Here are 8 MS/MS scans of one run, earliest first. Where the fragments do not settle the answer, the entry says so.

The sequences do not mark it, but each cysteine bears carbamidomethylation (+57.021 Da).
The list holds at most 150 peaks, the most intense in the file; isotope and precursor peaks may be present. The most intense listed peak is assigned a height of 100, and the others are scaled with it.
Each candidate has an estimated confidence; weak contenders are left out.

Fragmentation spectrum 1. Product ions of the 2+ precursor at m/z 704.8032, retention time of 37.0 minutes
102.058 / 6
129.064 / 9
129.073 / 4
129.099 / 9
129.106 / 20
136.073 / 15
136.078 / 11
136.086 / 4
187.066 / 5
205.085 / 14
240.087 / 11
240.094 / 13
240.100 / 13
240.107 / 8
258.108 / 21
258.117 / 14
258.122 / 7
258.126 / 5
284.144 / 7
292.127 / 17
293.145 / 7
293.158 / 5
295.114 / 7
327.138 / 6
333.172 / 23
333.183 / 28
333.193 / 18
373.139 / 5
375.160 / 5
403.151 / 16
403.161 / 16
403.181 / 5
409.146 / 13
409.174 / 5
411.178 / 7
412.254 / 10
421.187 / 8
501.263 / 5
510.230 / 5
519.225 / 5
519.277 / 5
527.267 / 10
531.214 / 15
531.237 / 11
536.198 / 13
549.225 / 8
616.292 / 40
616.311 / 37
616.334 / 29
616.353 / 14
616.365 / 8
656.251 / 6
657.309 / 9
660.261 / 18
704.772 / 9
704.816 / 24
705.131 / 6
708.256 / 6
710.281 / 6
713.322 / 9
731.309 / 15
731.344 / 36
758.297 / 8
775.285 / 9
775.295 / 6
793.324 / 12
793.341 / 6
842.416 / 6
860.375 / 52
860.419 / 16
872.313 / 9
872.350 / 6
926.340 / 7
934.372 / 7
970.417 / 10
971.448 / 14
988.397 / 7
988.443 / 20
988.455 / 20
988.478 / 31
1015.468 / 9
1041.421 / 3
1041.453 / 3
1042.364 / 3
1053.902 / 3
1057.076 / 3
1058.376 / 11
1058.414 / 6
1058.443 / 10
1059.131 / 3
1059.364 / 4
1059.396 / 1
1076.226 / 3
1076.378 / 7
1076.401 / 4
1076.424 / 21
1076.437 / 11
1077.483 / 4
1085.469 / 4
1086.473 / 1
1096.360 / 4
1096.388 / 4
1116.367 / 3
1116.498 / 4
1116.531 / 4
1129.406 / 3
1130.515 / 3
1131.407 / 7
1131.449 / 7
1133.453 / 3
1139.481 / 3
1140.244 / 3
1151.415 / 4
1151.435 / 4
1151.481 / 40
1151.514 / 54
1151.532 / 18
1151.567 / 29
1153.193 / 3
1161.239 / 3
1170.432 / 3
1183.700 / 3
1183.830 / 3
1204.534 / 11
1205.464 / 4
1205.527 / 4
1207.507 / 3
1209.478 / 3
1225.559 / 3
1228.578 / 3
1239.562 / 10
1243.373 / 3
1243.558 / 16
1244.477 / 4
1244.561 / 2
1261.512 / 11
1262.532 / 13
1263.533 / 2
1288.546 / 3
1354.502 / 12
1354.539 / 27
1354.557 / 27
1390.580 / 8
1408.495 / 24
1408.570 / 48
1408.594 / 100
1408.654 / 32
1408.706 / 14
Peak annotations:
mz,ion
136.078,Imm-Y
205.085,y2
240.100,b2-H2O
258.108,b2
333.172,y3
373.139,internal QED
403.161,b3-H2O
527.267,internal DPWK
531.214,b4-H2O
536.198,internal YQED
549.225,b4
616.311,y5
660.261,b5-H2O
713.322,y6-H2O
731.344,y6
775.285,b6-H2O
860.375,y7
872.350,b7-H2O
970.417,y8-H2O
988.443,y8
1058.414,b8-H2O
1059.396,b8-NH3
1076.437,b8
1151.514,y9
1204.534,b9
1205.527,b9 13C
1243.558,b10-H2O
1244.561,b10-H2O 13C
1262.532,y10-NH3
1263.533,y10-NH3 13C
Hits:
1. EQYQEDPWKGE (99%)
Calculated mass: 1407.5943 Da
Bonds covered: 7 of 10
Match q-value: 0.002
Order not shown by the fragments: E1-Q2, P7-W8, G10-E11

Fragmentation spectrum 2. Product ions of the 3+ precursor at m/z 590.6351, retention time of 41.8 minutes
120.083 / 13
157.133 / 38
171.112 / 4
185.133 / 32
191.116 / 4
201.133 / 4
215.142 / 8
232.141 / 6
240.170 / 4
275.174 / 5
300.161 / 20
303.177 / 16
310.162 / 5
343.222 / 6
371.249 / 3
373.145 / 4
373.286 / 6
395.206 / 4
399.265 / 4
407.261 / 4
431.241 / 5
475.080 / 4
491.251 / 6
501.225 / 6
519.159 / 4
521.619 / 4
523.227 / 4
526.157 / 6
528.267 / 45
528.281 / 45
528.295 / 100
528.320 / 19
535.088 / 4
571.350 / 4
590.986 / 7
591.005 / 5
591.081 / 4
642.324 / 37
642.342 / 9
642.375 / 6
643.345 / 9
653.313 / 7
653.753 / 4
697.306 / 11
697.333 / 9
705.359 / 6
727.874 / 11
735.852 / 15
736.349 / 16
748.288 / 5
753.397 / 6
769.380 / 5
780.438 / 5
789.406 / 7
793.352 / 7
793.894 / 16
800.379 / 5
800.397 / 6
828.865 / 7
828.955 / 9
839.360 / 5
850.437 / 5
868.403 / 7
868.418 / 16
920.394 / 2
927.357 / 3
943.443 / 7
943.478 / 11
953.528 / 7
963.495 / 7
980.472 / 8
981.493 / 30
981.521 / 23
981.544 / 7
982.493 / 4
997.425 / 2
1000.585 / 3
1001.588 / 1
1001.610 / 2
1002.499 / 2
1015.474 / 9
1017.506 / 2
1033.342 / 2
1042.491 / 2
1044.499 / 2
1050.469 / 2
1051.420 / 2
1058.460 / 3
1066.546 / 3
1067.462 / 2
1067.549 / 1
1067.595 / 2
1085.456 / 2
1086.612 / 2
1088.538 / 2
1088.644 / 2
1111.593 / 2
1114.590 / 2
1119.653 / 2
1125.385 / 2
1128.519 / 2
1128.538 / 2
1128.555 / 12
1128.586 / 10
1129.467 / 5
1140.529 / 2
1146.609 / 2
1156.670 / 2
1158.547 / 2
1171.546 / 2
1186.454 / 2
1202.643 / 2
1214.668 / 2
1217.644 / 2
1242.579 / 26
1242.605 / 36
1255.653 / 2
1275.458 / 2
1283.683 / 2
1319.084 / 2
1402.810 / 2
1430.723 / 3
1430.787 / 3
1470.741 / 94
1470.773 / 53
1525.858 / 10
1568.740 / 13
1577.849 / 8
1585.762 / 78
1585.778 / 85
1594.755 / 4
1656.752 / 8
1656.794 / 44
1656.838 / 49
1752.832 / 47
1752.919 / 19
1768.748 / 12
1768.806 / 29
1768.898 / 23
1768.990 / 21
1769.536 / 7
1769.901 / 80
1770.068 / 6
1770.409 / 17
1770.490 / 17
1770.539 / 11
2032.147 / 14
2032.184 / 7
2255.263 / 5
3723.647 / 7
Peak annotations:
mz,ion
120.083,Imm-F
157.133,a2
232.141,y2
300.161,b3
303.177,y3
395.206,y7++
431.241,y4
491.251,b9++
528.295,y5
642.324,y6
736.349,b7-NH3
753.397,b7
789.406,y7
868.418,b8
963.495,b9-H2O
981.493,b9
982.493,b9 13C
1017.506,y9
1088.538,y10
1128.555,b10
1242.605,b11
1470.741,y13
1568.740,y14-NH3
1585.778,y14
1656.794,y15
1769.901,precursor
Hits:
1. LADPERADIFNPQAGR (99%)
Calculated mass: 1768.8856 Da
Bonds covered: 12 of 15
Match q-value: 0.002
Order not shown by the fragments: P4-R6, G15-R16

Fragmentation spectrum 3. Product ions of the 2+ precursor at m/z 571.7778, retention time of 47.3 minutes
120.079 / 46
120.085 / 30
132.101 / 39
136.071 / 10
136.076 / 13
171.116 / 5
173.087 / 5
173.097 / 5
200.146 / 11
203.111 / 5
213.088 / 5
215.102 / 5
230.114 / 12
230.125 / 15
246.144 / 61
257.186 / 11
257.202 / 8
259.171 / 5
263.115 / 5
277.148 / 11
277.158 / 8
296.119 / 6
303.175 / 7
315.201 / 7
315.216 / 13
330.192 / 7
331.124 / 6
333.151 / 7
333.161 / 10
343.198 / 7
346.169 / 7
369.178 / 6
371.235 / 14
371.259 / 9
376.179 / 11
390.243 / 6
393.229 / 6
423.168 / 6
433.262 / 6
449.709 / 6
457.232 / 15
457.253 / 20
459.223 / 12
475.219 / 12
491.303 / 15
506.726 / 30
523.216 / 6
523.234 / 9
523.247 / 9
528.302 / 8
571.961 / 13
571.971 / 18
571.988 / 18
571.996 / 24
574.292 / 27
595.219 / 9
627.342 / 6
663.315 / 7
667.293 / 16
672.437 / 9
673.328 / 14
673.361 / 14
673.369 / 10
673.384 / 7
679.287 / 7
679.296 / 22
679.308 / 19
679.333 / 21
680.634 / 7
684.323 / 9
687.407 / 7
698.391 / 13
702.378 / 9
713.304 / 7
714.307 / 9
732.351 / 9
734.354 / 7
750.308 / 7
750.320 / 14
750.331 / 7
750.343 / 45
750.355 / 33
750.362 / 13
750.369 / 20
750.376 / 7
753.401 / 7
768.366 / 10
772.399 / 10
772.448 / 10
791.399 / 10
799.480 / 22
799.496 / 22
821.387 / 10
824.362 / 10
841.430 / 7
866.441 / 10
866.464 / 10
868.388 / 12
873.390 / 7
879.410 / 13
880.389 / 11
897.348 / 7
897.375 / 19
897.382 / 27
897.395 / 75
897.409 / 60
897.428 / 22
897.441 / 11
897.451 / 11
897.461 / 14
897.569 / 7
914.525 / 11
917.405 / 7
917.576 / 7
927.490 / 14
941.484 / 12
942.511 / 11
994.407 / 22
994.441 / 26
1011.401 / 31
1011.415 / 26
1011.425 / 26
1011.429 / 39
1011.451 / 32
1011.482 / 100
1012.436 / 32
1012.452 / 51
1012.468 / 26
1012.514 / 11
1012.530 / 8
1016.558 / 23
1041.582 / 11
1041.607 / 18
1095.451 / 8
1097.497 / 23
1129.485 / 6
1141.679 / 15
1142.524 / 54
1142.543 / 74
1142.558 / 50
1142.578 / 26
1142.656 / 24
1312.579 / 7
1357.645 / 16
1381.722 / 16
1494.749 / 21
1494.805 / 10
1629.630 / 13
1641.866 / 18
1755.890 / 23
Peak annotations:
mz,ion
120.079,Imm-F
132.101,y1
136.076,Imm-Y
230.114,b5++
246.144,y2
376.179,y3-NH3
459.223,b5
679.308,b7
684.323,y6
750.343,b8
879.410,b9-H2O
880.389,b9-NH3
897.409,b9
994.441,b10-NH3
1011.451,b10
1142.543,precursor
Hits:
1. GKGSEGYAFNL (98%)
Calculated mass: 1141.5404 Da
Bonds covered: 5 of 10
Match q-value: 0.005
Order not shown by the fragments: G1-E5, G6-Y7

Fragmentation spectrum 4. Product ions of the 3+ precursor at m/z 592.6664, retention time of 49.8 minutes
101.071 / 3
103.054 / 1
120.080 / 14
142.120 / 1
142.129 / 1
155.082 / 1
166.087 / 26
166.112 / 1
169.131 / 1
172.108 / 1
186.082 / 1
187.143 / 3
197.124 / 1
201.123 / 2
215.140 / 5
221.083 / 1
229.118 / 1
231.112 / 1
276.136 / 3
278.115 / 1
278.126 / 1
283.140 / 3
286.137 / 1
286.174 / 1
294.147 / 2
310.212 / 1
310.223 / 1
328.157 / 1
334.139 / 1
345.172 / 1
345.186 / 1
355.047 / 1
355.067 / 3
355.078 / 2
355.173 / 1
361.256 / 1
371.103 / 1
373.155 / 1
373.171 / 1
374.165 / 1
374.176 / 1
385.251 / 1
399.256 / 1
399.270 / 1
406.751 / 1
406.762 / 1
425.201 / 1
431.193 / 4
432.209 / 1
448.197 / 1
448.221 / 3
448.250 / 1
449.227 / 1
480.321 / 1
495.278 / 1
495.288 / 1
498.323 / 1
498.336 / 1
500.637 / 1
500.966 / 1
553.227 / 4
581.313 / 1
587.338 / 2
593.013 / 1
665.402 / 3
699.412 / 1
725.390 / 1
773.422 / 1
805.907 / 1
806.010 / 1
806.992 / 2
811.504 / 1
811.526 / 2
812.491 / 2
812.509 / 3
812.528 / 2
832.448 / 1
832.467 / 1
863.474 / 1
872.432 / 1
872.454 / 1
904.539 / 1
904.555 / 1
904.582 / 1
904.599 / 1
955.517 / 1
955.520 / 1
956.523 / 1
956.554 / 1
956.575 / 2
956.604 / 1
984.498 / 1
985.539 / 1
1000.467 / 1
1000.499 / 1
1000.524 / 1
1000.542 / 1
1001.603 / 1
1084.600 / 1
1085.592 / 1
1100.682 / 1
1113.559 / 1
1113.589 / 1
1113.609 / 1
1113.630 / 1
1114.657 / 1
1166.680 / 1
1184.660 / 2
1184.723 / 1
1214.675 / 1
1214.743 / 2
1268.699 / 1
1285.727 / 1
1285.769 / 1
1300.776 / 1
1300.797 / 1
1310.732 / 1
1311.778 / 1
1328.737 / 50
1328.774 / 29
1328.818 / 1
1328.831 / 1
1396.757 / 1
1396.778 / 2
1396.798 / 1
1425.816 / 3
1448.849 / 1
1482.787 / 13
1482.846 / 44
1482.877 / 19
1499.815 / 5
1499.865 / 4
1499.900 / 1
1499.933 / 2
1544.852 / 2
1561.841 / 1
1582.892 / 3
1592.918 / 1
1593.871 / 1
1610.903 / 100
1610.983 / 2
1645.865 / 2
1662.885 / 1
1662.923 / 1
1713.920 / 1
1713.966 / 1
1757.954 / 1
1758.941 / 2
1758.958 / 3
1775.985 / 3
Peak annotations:
mz,ion
101.071,Imm-Q
120.080,Imm-F
155.082,internal PG
166.087,y1
187.143,a2
215.140,b2
276.136,y2-H2O
283.140,internal PGQ
286.174,internal TIA
294.147,y2
310.212,b3-H2O
334.139,y3-NH3
399.256,b4
431.193,y4-NH3
448.221,y4
449.227,y4 13C
480.321,b5-H2O
498.323,b5
872.432,y8
904.582,b8
1100.682,b10
1214.743,b11
1311.778,b12-NH3
1328.774,b12
1425.816,b13
1482.846,b14
1544.852,y14-NH3
1561.841,y14
1592.918,b15-H2O
1593.871,b15-NH3
1610.903,b15
1645.865,y15-NH3
1662.923,y15
1775.985,precursor
Hits:
1. LTIAVLHRPVNNPGQF (65%)

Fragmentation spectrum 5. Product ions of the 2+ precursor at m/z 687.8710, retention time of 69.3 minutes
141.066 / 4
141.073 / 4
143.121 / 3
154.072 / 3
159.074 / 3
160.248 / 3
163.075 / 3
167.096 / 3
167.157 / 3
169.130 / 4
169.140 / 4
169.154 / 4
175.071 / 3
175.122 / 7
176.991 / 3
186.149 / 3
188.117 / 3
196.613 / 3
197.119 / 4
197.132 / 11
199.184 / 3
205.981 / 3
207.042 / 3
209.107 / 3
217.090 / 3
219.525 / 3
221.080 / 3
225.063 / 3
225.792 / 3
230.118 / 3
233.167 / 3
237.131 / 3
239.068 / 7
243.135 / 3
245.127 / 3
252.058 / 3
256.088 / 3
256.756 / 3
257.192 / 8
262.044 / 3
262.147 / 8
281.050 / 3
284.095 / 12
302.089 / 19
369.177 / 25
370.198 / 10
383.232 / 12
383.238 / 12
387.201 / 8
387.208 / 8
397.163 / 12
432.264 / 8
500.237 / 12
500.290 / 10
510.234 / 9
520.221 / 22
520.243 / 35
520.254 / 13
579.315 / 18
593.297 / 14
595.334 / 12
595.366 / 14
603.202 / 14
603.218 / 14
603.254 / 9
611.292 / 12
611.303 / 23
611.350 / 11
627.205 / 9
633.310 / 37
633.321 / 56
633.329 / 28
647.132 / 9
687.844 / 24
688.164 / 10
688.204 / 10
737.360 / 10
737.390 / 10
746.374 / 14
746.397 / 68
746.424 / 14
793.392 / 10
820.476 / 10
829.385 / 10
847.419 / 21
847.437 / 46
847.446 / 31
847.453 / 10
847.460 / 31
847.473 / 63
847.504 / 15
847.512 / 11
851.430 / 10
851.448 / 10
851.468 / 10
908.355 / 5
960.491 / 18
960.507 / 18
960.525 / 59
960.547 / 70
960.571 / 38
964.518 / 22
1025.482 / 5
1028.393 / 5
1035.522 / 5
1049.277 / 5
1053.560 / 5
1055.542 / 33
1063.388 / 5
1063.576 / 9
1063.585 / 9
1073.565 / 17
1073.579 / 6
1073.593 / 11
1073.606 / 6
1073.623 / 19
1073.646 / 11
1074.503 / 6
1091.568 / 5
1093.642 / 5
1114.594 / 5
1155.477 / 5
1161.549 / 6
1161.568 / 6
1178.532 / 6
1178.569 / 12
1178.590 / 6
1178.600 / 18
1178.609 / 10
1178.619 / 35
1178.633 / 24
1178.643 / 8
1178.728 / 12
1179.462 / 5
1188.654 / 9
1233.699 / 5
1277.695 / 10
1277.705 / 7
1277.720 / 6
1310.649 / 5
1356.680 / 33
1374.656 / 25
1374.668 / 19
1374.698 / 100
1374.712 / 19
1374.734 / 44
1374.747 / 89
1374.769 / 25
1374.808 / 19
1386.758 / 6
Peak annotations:
mz,ion
169.130,a2
175.122,y1
197.132,b2
245.127,y2-NH3
262.147,y2
432.264,y4
579.315,y5
595.334,b6
851.430,y8
964.518,y9
1063.585,y10
1161.568,y11-NH3
1178.619,y11
1277.695,y12
1374.734,precursor
Hits:
1. PVDVLANSFGISR (90%)
Calculated mass: 1373.7303 Da
Bonds covered: 10 of 12
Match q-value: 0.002
Order not shown by the fragments: N7-S8, G10-I11

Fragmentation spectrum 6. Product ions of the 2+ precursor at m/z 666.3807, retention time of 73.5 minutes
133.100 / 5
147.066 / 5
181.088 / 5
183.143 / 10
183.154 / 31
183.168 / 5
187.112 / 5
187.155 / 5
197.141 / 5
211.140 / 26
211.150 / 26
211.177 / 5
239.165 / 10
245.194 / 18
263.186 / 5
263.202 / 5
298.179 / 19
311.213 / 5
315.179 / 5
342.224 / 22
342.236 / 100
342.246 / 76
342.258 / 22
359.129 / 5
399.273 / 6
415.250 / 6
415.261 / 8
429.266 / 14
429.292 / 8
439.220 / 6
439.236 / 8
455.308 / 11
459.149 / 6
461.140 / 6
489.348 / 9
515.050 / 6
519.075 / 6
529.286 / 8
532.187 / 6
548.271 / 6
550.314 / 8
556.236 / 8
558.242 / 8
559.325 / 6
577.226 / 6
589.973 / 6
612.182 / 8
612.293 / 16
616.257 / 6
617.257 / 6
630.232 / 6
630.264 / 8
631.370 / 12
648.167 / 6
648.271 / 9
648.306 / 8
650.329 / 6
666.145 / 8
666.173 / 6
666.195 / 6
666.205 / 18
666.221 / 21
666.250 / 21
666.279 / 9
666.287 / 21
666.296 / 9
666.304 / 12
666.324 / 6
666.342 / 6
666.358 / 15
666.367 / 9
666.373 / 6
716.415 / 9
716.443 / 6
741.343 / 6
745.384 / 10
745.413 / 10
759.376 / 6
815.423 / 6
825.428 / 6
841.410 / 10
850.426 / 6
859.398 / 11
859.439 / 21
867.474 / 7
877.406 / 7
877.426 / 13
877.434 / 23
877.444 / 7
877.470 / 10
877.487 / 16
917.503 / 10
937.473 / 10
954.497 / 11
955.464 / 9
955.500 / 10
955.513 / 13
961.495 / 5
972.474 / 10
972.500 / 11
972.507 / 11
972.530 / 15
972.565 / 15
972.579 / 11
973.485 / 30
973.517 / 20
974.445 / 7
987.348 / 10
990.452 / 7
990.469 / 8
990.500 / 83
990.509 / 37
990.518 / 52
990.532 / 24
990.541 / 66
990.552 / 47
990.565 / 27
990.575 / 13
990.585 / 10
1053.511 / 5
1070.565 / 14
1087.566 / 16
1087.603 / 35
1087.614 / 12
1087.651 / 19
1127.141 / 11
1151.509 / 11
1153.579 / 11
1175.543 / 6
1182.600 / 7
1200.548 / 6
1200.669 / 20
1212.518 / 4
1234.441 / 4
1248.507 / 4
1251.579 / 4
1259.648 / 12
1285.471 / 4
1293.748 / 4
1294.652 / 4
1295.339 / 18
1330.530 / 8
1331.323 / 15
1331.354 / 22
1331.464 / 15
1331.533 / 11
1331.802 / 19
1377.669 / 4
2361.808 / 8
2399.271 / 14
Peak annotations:
mz,ion
298.179,b3-H2O
342.236,y3
415.261,b4
716.443,y6
745.384,b7-H2O
859.439,b8-H2O
877.444,b8
917.503,y8
972.507,b9-H2O
973.485,b9-NH3
990.532,b9
1070.565,b10-NH3
1087.566,b10
1200.669,b11
Hits:
1. ITTVNSFNLPIL (99%)
Calculated mass: 1330.7497 Da
Bonds covered: 6 of 11
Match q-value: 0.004
Order not shown by the fragments: I1-V4, N5-S6, F7-N8

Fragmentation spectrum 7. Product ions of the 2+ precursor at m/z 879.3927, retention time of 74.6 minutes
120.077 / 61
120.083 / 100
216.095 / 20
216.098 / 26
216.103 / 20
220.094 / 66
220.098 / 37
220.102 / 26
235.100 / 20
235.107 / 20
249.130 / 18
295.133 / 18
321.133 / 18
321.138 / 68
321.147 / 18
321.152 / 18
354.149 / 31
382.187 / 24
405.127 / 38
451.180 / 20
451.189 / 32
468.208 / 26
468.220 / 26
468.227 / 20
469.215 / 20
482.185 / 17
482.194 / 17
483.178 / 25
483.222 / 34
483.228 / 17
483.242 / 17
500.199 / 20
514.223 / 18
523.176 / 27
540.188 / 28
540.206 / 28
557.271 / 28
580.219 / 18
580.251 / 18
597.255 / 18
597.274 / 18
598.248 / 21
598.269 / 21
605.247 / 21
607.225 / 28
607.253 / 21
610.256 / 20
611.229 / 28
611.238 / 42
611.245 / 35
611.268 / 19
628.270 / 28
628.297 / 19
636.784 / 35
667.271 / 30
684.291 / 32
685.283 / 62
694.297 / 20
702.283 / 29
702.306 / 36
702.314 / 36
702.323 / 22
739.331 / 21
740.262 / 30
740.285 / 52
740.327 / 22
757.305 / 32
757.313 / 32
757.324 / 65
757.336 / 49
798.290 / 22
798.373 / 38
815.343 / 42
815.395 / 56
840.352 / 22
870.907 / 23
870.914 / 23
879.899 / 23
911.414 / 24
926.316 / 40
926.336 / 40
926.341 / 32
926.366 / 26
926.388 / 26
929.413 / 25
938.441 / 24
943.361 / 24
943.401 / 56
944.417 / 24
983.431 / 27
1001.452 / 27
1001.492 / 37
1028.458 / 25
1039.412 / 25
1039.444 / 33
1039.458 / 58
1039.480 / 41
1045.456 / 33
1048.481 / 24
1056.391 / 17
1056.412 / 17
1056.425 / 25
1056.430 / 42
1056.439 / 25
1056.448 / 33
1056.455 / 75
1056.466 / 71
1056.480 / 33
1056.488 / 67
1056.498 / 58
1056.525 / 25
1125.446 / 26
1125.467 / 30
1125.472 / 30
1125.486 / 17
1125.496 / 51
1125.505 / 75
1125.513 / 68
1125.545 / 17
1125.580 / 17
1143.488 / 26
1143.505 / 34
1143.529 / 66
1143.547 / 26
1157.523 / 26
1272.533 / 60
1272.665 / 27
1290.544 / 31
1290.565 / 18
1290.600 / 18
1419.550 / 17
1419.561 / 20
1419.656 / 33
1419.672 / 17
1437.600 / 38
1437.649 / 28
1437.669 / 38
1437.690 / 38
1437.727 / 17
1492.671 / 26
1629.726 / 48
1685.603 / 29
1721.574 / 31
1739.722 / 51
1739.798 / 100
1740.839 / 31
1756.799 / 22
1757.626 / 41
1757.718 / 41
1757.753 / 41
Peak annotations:
mz,ion
120.083,Imm-F
220.094,y2
321.138,y3
451.189,y4-NH3
468.208,y4
482.194,b5-H2O
483.178,b5-NH3
483.228,internal SFFT
540.206,b6-NH3
597.274,y5-H2O
598.248,y5-NH3
610.256,b7-H2O
611.245,b7-NH3
628.270,b7
684.291,y6-H2O
685.283,y6-NH3
702.306,y6
740.285,b8-NH3
757.313,b8
798.373,y7-NH3
815.395,y7
926.366,b9-NH3
943.401,b9
1001.492,y8
1039.444,b10-NH3
1056.480,b10
1125.496,b11-H2O
1143.505,b11
1290.565,b12
1419.656,b13-H2O
1437.649,b13
1629.726,y15
Hits:
1. QAGNEGAEWISFFTNS (99%)
Calculated mass: 1756.7693 Da
Bonds covered: 9 of 15
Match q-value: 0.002
Order not shown by the fragments: A2-A7, N15-S16

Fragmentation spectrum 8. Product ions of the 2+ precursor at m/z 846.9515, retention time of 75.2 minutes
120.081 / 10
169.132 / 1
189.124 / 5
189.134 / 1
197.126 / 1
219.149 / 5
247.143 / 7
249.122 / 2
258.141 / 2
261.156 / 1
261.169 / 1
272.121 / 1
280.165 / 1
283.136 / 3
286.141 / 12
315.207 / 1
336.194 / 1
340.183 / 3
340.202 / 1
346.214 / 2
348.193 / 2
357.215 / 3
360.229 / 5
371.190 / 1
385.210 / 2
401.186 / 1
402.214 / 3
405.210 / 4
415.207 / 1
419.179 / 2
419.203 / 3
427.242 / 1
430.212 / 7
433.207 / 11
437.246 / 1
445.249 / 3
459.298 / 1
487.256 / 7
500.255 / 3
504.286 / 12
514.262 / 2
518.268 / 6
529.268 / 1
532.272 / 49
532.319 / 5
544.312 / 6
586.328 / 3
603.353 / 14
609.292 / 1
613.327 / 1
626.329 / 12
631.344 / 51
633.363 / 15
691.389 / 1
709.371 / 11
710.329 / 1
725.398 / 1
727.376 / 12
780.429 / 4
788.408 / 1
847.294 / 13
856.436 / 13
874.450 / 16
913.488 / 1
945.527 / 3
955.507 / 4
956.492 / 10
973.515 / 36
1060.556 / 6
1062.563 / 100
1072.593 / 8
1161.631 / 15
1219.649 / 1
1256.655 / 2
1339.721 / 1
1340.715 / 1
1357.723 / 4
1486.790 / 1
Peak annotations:
mz,ion
120.081,Imm-F
189.124,y2
219.149,internal FV-CO
247.143,internal FV
249.122,internal TF
258.141,a3
286.141,b3
336.194,y3
346.214,internal FVV
348.193,internal VTF
360.229,internal IFV
405.210,a4
430.212,internal PANF
433.207,b4
437.246,y4
445.249,internal FPVT
459.298,internal IFVV
504.286,a5
514.262,b5-H2O
532.272,b5
544.312,internal PVTFV
603.353,a6
613.327,b6-H2O
626.329,internal PANFPV
631.344,b6
633.363,y6
780.429,y7
913.488,b9
1060.556,b10
1062.563,y10
1161.631,y11
1256.655,b12
1339.721,b13-H2O
1340.715,b13-H2O 13C
1357.723,b13
1486.790,b14-H2O
Hits:
1. GDIFVVPANFPVTFVA (99%)
Calculated mass: 1691.8923 Da
Bonds covered: 9 of 15
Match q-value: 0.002
Order not shown by the fragments: G1-I3, P7-N9, P11-V12, V15-A16

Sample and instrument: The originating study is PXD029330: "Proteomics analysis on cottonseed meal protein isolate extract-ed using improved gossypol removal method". organism=Gossypium hirsutum. Conditions of this sample: material: cottonseed meal protein isolate; treatment: gossypol removal (phosphoric acid in ethanol). The digest was prepared with trypsin. MS/MS acquired on TripleTOF 6600.